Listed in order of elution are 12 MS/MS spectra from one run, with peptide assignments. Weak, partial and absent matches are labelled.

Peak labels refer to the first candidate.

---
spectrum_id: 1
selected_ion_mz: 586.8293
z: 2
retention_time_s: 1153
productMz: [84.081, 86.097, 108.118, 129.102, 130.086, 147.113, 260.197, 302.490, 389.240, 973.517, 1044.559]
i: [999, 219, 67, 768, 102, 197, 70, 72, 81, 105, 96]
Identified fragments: {"84.081": "imm(K-17)", "129.102": "y1-18", "86.097": "imm(L/I)", "147.113": "y1", "973.517": "y8", "130.086": "y1-17", "1044.559": "y9", "389.240": "y3", "260.197": "y2"}
Rank 1: KALEENVELK
Est. probability: 0.99
Also possible: n/a
Theoretical neutral mass: 1171.6449 Da | Matched intensity: 95% | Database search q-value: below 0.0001

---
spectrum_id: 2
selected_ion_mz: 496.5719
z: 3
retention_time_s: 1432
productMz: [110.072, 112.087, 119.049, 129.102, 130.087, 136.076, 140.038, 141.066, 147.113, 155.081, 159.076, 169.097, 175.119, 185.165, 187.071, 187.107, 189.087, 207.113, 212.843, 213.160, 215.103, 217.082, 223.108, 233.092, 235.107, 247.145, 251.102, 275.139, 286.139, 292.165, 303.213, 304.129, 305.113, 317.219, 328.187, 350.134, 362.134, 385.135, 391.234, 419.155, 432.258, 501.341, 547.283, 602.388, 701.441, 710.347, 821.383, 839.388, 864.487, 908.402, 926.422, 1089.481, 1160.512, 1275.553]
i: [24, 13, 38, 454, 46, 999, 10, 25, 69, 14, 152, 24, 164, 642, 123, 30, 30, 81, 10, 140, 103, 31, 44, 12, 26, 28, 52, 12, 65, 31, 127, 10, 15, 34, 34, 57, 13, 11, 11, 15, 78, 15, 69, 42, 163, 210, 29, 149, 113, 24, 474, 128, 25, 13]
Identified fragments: {"136.076": "imm(Y)", "185.165": "a2", "926.422": "y7", "710.347": "y5", "175.119": "y1", "159.076": "int DA-28", "839.388": "y6", "213.160": "b2", "1089.481": "y8", "303.213": "y2", "187.071": "int DA", "215.103": "int VD", "207.113": "int AY-28", "432.258": "y3", "547.283": "y4", "286.139": "int VDA", "350.134": "int DAY", "251.102": "int YS", "223.108": "int YS-28", "328.187": "b3", "217.082": "int SE", "189.087": "int SE-28", "187.107": "int VD-28", "821.383": "y6-18", "235.107": "int AY", "1160.512": "y9", "908.402": "y7-18", "112.087": "imm(R-17)", "1275.553": "y10", "233.092": "int YS-18"}
Rank 1: IVDAYSEYDEKR
Est. probability: 0.99
Also possible: n/a
Theoretical neutral mass: 1486.6940 Da | Matched intensity: 77% | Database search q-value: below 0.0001

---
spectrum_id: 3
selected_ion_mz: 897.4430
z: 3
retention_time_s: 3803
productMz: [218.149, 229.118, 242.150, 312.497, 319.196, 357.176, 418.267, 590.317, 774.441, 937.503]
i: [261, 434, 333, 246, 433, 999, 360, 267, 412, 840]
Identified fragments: {"357.176": "b4", "937.503": "y9", "229.118": "int ID", "319.196": "y3", "774.441": "y8", "418.267": "y4", "242.150": "b3", "590.317": "y6", "218.149": "y2"}
Rank 1: GAIDIDDHM(+15.99)RTNVEGIYAIGDVTAK
Est. probability: 0.90
Also possible: n/a
Theoretical neutral mass: 2689.3017 Da | Matched intensity: 95% | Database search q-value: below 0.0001

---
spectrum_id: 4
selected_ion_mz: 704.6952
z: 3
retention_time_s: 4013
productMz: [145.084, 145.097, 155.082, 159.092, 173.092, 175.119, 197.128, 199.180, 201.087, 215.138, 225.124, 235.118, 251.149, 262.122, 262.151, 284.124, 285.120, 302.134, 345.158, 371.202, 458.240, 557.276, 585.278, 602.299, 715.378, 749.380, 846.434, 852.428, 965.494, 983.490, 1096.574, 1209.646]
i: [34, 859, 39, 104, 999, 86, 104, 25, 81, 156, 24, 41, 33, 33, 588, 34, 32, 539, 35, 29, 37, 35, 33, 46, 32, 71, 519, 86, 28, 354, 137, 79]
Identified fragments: {"173.092": "b2", "145.097": "a2", "262.151": "y2", "302.134": "b3", "846.434": "y8", "983.490": "y9", "1096.574": "y10", "159.092": "imm(W)", "175.119": "y1", "201.087": "int AE", "749.380": "y7", "235.118": "int HP", "155.082": "b2-18", "458.240": "y4-18", "345.158": "int SAW", "284.124": "b3-18", "251.149": "int IH"}
Rank 1: TAEIGSSAWLIHPTTAVDSR
Est. probability: 0.90
Also possible: n/a
Theoretical neutral mass: 2111.0647 Da | Matched intensity: 85% | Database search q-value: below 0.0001

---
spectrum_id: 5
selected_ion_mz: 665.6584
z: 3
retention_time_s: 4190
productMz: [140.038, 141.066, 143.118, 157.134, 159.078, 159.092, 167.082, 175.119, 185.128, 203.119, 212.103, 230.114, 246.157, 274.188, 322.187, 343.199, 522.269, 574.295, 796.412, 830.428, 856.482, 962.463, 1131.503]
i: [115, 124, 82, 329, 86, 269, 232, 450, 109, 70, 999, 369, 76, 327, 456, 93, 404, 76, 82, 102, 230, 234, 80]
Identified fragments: {"212.103": "b3-18", "322.187": "y2", "175.119": "y1", "522.269": "y4", "230.114": "b3", "157.134": "int AI-28", "962.463": "y8", "141.066": "b2-18", "185.128": "int AI", "343.199": "b4", "159.078": "b2"}
Rank 1: ASAIFMQAGRPDLDAEFR
Est. probability: 0.90
Also possible: n/a
Theoretical neutral mass: 1993.9680 Da | Matched intensity: 68% | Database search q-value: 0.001

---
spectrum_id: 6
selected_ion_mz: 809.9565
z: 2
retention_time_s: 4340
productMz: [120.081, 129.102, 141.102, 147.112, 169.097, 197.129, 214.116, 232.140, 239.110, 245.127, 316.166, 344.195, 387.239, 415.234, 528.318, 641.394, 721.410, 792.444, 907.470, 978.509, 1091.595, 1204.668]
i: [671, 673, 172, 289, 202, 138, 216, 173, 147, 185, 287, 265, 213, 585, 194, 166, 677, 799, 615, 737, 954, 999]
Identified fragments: {"1204.668": "y12", "1091.595": "y11", "792.444": "y8", "978.509": "y10", "721.410": "y7", "120.081": "imm(F)", "907.470": "y9", "415.234": "b4", "316.166": "b3", "344.195": "int PFV", "387.239": "a4", "169.097": "b2", "528.318": "b5", "245.127": "int PF", "232.140": "y2", "141.102": "a2", "641.394": "b6", "197.129": "int PV"}
Rank 1: APFVLLADAPVGHVGR
Est. probability: 0.99
Also possible: n/a
Theoretical neutral mass: 1617.8991 Da | Matched intensity: 86% | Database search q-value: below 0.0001

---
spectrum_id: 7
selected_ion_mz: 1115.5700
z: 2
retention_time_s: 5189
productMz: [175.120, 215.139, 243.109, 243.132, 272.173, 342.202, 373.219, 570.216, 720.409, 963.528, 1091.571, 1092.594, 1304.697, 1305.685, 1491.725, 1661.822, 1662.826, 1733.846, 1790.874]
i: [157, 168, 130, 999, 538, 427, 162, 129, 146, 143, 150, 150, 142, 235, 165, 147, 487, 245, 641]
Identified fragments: {"243.132": "b2", "272.173": "y2", "342.202": "b3", "215.139": "a2", "373.219": "y3", "175.120": "y1", "1091.571": "y9", "1661.822": "y15", "720.409": "y6", "1304.697": "y11", "243.109": "int AGN"}
Rank 1: LEVVGAGNDANVELEYLATPR
Est. probability: 0.90
Also possible: n/a
Theoretical neutral mass: 2229.1277 Da | Matched intensity: 59% | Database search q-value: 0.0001

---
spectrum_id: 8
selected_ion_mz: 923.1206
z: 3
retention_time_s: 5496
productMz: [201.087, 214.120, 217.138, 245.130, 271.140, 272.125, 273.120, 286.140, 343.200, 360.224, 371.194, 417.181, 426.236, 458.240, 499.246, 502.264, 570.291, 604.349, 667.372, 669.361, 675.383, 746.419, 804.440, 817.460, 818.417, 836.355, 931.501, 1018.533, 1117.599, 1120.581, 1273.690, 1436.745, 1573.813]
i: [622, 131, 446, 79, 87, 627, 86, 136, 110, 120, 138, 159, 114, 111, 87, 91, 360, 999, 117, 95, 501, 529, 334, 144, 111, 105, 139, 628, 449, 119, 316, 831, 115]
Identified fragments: {"604.349": "y6", "1018.533": "y11", "746.419": "y8", "675.383": "y7", "1117.599": "y12", "217.138": "a2", "1273.690": "y14", "417.181": "b4", "817.460": "y9", "931.501": "y10", "286.140": "int IDG", "214.120": "int NV", "360.224": "y4", "458.240": "int PFGGV", "343.200": "y4-17", "271.140": "int NVG", "273.120": "int SNA", "245.130": "b2"}
Rank 1: MIDGLETGM(+15.99)M(+15.99)GLNVGVVSNAAAPFGGVK
Est. probability: 0.85
Also possible: n/a
Theoretical neutral mass: 2766.3391 Da | Matched intensity: 57% | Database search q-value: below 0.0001

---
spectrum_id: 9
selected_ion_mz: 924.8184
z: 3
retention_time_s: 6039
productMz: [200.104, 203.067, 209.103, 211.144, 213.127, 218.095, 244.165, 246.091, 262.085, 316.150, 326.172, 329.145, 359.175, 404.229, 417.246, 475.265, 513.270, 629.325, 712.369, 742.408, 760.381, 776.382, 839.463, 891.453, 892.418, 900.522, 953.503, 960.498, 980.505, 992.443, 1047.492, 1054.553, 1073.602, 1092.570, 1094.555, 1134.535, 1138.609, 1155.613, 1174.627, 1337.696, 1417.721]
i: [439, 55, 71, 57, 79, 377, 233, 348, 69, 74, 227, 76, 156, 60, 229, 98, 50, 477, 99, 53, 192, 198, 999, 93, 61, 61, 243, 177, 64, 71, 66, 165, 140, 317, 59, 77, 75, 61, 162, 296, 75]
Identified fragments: {"839.463": "y7", "629.325": "y5", "1092.570": "b11", "1337.696": "y12-18", "953.503": "y8", "417.246": "y3", "326.172": "int PID", "1054.553": "y9", "1417.721": "b14", "316.150": "b3", "209.103": "int HA", "211.144": "int LP", "203.067": "b2", "742.408": "y6"}
Rank 1: SDLEGLGVHALPIDLSTTNPLPDLER
Est. probability: 0.45
Also possible: SDLEGLGVHALPIDLSTTNPLPDIER (prob. 0.45)
The sequence fits with Ile and with Leu.

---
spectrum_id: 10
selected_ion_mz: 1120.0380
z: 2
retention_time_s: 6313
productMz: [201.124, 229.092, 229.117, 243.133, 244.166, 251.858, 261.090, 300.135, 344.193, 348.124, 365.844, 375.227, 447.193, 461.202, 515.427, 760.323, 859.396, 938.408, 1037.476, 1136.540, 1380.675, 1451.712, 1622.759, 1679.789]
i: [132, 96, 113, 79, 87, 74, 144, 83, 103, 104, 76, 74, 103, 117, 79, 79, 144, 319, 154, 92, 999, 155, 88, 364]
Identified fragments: {"1380.675": "y12", "1679.789": "y16", "938.408": "y8", "1451.712": "y13", "1037.476": "y9", "261.090": "int ME", "859.396": "b9", "201.124": "int DL-28", "461.202": "int SMEL", "229.117": "int DL", "348.124": "int SME", "447.193": "b4", "229.092": "int GGN", "1136.540": "y10", "1622.759": "y15", "300.135": "b3-18", "243.133": "int EL", "375.227": "y3"}
Rank 1: VSMELGGNAPFVVFDDADLDK
Est. probability: 0.90
Also possible: n/a
Theoretical neutral mass: 2238.0515 Da | Matched intensity: 87% | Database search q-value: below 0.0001

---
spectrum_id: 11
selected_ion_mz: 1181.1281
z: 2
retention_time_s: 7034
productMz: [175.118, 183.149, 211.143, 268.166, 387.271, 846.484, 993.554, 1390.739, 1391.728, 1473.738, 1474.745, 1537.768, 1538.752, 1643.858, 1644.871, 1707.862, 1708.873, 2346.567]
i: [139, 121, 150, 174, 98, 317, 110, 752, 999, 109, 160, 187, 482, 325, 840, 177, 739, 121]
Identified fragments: {"1390.739": "y11", "846.484": "y7", "1537.768": "y12", "1707.862": "y14", "268.166": "int LGP", "175.118": "y1", "993.554": "y8", "387.271": "y3"}
Rank 1: SSLGPLVGIM(+15.99)PWNFPAYQIVR
Est. probability: 0.90
Also possible: n/a
Theoretical neutral mass: 2360.2351 Da | Matched intensity: 33% | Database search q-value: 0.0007

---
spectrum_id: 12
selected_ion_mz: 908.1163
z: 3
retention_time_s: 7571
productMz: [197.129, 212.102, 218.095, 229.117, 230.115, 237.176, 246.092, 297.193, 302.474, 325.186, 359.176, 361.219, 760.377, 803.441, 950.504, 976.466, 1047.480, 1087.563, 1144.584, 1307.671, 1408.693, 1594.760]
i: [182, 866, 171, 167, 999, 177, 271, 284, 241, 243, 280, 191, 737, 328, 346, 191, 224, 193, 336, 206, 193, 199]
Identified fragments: {"230.115": "b3", "212.102": "b3-18", "950.504": "y9", "1144.584": "y11", "803.441": "y8", "325.186": "b4-18", "1594.760": "y15", "1087.563": "y10", "1408.693": "y13", "361.219": "y3", "976.466": "y18^2+", "229.117": "int DL"}
Rank 1: GATLSDLLDELGETYGHFASGQVSVR
Est. probability: 0.90
Also possible: n/a
Theoretical neutral mass: 2721.3246 Da | Matched intensity: 61% | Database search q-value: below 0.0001

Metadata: The sample under study is from Microbacterium sp. Sample conditions: strain: HG3. Digestion of the proteins employed trypsin. Instrument of acquisition: Q Exactive HF.